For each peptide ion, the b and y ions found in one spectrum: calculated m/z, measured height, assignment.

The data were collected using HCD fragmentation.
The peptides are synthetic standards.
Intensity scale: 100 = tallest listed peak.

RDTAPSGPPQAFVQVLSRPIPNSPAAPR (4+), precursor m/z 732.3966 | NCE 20
256.153 | 6% <y5++>
272.172 | 3% <y2>
343.167 | 5% <b7++>
373.183 | 1% <b3>
391.693 | 19% <b8++>
405.217 | 30% <y8++>
414.246 | 2% <y4>
440.220 | 5% <b9++>
444.220 | 20% <b4>
504.249 | 19% <b10++>
510.285 | 3% <y10++>
511.299 | 10% <y5>
534.974 | 7% <y15+++>
539.767 | 58% <b11++>
541.273 | 2% <b5>
567.997 | 8% <y16+++>
588.336 | 15% <y11++>
598.331 | 3% <y6>
613.302 | 47% <b12++>
617.020 | 3% <y17+++>
628.305 | 10% <b6>
631.852 | 34% <y12++>
636.674 | 4% <b18+++>
640.699 | 2% <y18+++>
662.836 | 42% <b13++>
669.025 | 2% <b19+++>
685.326 | 74% <b7>
688.394 | 70% <y13++>
712.374 | 4% <y7>
715.736 | 4% <y20+++>
726.865 | 24% <b14++>
737.928 | 51% <y14++>
748.087 | 36% <y21+++>
767.094 | 10% <y22+++>
776.399 | 36% <b15++>
782.379 | 6% <b8>
801.957 | 100% <y15++>
806.096 | 4% <b23+++>
809.426 | 25% <y8>
828.455 | 8% <y24+++>
832.941 | 16% <b16++>
851.492 | 48% <y16++>
876.457 | 6% <b17++>
925.026 | 41% <y17++>
954.508 | 7% <b18++>
960.544 | 27% <y18++>
1007.490 | 6% <b10>
1019.563 | 4% <y10>
1024.574 | 9% <y19++>
1059.576 | 23% <b20++>
1073.100 | 42% <y20++>
1078.528 | 11% <b11>
1208.640 | 3% <b23++>
1225.596 | 6% <b12>
1324.664 | 4% <b13>

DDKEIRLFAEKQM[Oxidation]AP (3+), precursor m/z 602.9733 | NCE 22
116.071 | 40% <y1>
187.108 | 9% <y2>
231.061 | 3% <b2>
334.143 | 2% <y3>
359.156 | 4% <b3>
379.196 | 3% <b6++>
435.738 | 2% <b7++>
462.202 | 2% <y4>
488.199 | 6% <b4>
509.272 | 6% <b8++>
544.790 | 4% <b9++>
603.819 | 100% <y10++>
609.312 | 8% <b10++>
660.361 | 16% <y11++>
673.359 | 3% <b11++>
719.339 | 3% <y6>
724.882 | 17% <y12++>
737.388 | 4% <b12++>
788.929 | 8% <y13++>
790.376 | 4% <y7>
810.906 | 7% <b13++>
846.425 | 48% <b14++>
846.443 | 48% <y14++>

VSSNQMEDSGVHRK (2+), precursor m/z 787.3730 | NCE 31
147.113 | 4% <y1>
187.108 | 15% <b2>
303.214 | 25% <y2>
388.183 | 18% <b4>
440.273 | 39% <y3>
516.241 | 19% <b5>
593.785 | 14% <y10++>
596.363 | 20% <y5>
650.807 | 33% <y11++>
683.395 | 99% <y6>
694.323 | 88% <y12++>
714.320 | 22% <b13++>
737.839 | 100% <y13++>
798.422 | 56% <y7>
891.351 | 11% <b8>
927.464 | 76% <y8>
1058.505 | 85% <y9>
1186.563 | 26% <y10>
1300.606 | 14% <y11>
1387.638 | 18% <y12>

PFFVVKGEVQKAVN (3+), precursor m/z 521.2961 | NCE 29
133.061 | 16% <y1>
232.129 | 12% <y2>
245.128 | 79% <b2>
392.197 | 36% <b3>
394.219 | 18% <y7++>
431.261 | 16% <y4>
486.777 | 19% <y9++>
491.265 | 29% <b4>
536.311 | 26% <y10++>
559.320 | 15% <y5>
566.313 | 8% <b10++>
585.846 | 21% <y11++>
590.334 | 12% <b5>
659.380 | 100% <y12++>
665.880 | 17% <b12++>
732.914 | 61% <y13++>
844.452 | 30% <y8>
972.547 | 14% <y9>
1071.616 | 8% <y10>

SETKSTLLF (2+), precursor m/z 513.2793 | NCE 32
166.086 | 100% <y1>
217.082 | 16% <b2>
267.132 | 1% <b5++>
279.170 | 23% <y2>
317.656 | 1% <b6++>
318.130 | 4% <b3>
374.198 | 1% <b7++>
446.225 | 3% <b4>
533.257 | 5% <b5>
634.304 | 12% <b6>
708.429 | 3% <y6>
747.388 | 49% <b7>
809.477 | 11% <y7>
860.472 | 10% <b8>

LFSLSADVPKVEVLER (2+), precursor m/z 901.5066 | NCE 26
175.119 | 9% <y1>
261.160 | 8% <b2>
348.192 | 16% <b3>
417.246 | 3% <y3>
516.314 | 3% <y4>
627.856 | 4% <y11++>
645.357 | 5% <y5>
671.372 | 20% <y12++>
727.914 | 13% <y13++>
734.372 | 17% <b7>
771.430 | 41% <y14++>
833.440 | 12% <b8>
844.965 | 12% <y15++>
969.573 | 100% <y8>
1068.641 | 23% <y9>
1183.668 | 23% <y10>
1254.705 | 19% <y11>
1341.737 | 31% <y12>
1541.853 | 4% <y14>

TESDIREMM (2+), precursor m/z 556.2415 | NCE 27
150.058 | 8% <y1>
231.098 | 44% <b2>
281.099 | 2% <y2>
318.130 | 3% <b3>
410.141 | 1% <y3>
416.196 | 4% <b7++>
433.157 | 3% <b4>
441.196 | 1% <y7++>
481.716 | 1% <b8++>
505.718 | 1% <y8++>
546.241 | 1% <b5>
566.242 | 10% <y4>
679.327 | 25% <y5>
702.342 | 2% <b6>
794.354 | 11% <y6>
831.384 | 7% <b7>
881.386 | 100% <y7>
962.425 | 7% <b8>
1010.428 | 6% <y8>

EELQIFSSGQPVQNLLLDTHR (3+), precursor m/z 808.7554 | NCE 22
175.119 | 1% <y1>
259.092 | 13% <b2>
312.178 | 1% <y2>
372.177 | 9% <b3>
377.714 | 1% <y6++>
413.226 | 2% <y3>
434.256 | 1% <y7++>
491.277 | 2% <y8++>
500.235 | 19% <b4>
528.253 | 3% <y4>
555.307 | 2% <y9++>
604.841 | 1% <y10++>
613.319 | 20% <b5>
641.337 | 4% <y5>
653.367 | 18% <y11++>
717.397 | 5% <y12++>
745.907 | 18% <y13++>
754.421 | 3% <y6>
760.388 | 7% <b6>
789.423 | 19% <y14++>
832.939 | 51% <y15++>
847.420 | 2% <b7>
867.505 | 1% <y7>
906.474 | 100% <y16++>
934.452 | 1% <b8>
963.016 | 39% <y17++>
981.548 | 2% <y8>
991.473 | 1% <b9>
1027.045 | 13% <y18++>
1083.587 | 5% <y19++>
1109.606 | 2% <y9>
1119.532 | 2% <b10>
1305.727 | 2% <y11>

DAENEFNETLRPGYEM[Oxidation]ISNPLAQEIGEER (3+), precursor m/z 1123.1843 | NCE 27
175.119 | 14% <y1>
187.071 | 22% <b2>
304.162 | 21% <y2>
316.114 | 22% <b3>
430.157 | 15% <b4>
433.204 | 2% <y3>
490.226 | 55% <y4>
559.199 | 43% <b5>
571.296 | 52% <y10++>
603.310 | 29% <y5>
628.318 | 8% <y11++>
706.268 | 12% <b6>
728.376 | 3% <y13++>
732.352 | 25% <y6>
820.311 | 3% <b7>
860.411 | 44% <y7>
883.387 | 3% <b15++>
931.448 | 57% <y8>
949.353 | 11% <b8>
956.905 | 4% <b16++>
1013.447 | 3% <b17++>
1024.983 | 48% <y18++>
1044.532 | 14% <y9>
1056.963 | 4% <b18++>
1103.034 | 17% <y19++>
1141.585 | 100% <y10>
1159.576 | 10% <y20++>
1210.100 | 13% <y21++>
1255.628 | 30% <y11>
1274.621 | 12% <y22++>
1319.586 | 70% <b11>
1331.642 | 14% <y23++>
1342.660 | 31% <y12>
1405.177 | 13% <y24++>
1455.744 | 5% <y13>

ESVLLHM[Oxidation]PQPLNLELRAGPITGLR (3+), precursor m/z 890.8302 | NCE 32
175.119 | 13% <y1>
217.082 | 4% <b2>
316.150 | 14% <b3>
429.234 | 10% <b4>
527.330 | 6% <y10++>
542.318 | 4% <b5>
679.377 | 12% <b6>
810.483 | 8% <y15++>
826.413 | 5% <b7>
923.039 | 100% <y17++>
996.557 | 12% <y18++>
1065.086 | 12% <y19++>

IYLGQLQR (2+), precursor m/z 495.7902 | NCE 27
175.119 | 3% <y1>
272.664 | 1% <y4++>
277.155 | 43% <b2>
303.178 | 3% <y2>
357.716 | 7% <y6++>
390.239 | 3% <b3>
416.262 | 5% <y3>
439.248 | 4% <y7++>
447.260 | 1% <b4>
544.320 | 5% <y4>
575.319 | 1% <b5>
601.342 | 54% <y5>
688.403 | 1% <b6>
714.426 | 100% <y6>
816.461 | 1% <b7>
877.489 | 23% <y7>

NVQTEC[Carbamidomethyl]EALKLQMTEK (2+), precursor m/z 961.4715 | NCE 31
147.113 | 21% <y1>
214.119 | 100% <b2>
276.155 | 21% <y2>
342.177 | 98% <b3>
377.203 | 67% <y3>
443.225 | 18% <b4>
508.244 | 76% <y4>
636.302 | 63% <y5>
675.841 | 25% <y11++>
749.386 | 71% <y6>
790.887 | 27% <y13++>
854.916 | 80% <y14++>
877.481 | 91% <y7>
904.450 | 19% <y15++>
932.378 | 19% <b8>
990.565 | 62% <y8>
1061.602 | 75% <y9>
1190.645 | 48% <y10>
1286.641 | 16% <b11>
1350.676 | 81% <y11>
1479.718 | 45% <y12>
1580.766 | 50% <y13>

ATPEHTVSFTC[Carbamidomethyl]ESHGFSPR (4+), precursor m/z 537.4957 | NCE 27
173.092 | 22% <b2>
175.119 | 1% <y1>
272.172 | 1% <y2>
350.680 | 4% <y6++>
359.204 | 2% <y3>
393.173 | 1% <y10+++>
394.196 | 3% <y7++>
442.196 | 2% <y11+++>
458.717 | 1% <y8++>
504.230 | 1% <y13+++>
506.272 | 1% <y4>
537.912 | 3% <y14+++>
538.733 | 7% <y9++>
563.294 | 7% <y5>
583.599 | 17% <y15+++>
589.256 | 14% <y10++>
626.613 | 4% <y16+++>
658.288 | 1% <b18+++>
658.964 | 100% <y17+++>
662.791 | 9% <y11++>
692.646 | 2% <y18+++>
700.353 | 3% <y6>
706.307 | 24% <y12++>
755.841 | 6% <y13++>
787.385 | 2% <y7>
806.365 | 8% <y14++>
874.894 | 4% <y15++>
916.427 | 1% <y8>
939.415 | 1% <y16++>
1076.458 | 1% <y9>